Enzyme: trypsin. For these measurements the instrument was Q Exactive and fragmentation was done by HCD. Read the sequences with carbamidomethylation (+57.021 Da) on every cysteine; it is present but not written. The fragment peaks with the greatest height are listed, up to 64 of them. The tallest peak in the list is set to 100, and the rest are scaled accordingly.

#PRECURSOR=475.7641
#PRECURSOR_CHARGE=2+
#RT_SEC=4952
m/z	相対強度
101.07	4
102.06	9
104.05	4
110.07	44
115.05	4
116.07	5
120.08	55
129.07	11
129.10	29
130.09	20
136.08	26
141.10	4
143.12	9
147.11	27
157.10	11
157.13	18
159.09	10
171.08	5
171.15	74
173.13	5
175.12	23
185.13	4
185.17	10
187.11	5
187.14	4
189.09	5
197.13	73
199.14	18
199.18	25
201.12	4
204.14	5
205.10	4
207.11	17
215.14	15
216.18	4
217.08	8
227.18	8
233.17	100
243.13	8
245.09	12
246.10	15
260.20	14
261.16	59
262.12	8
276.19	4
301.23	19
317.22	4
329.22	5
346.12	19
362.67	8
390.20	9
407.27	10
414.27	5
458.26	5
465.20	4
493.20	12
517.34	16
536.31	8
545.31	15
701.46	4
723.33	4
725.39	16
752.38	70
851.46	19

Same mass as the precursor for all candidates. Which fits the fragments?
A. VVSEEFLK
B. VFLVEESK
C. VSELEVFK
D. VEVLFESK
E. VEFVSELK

Candidate A. Matches (b and y ions) = 7 for A, 2 for B, 3 for C, 2 for D and 3 for E.

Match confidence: 99%
Peak identities: 171.15 (a2); 752.38 (y6); 120.08 (Imm-F); 129.10 (y1-H2O); 147.11 (y1); 130.09 (y1-NH3); 346.12 (internal SEE); 851.46 (y7); 199.14 (b2); 260.20 (y2); 493.20 (internal SEEF); 407.27 (y3); 102.06 (Imm-E); 390.20 (internal EFL); 536.31 (y4)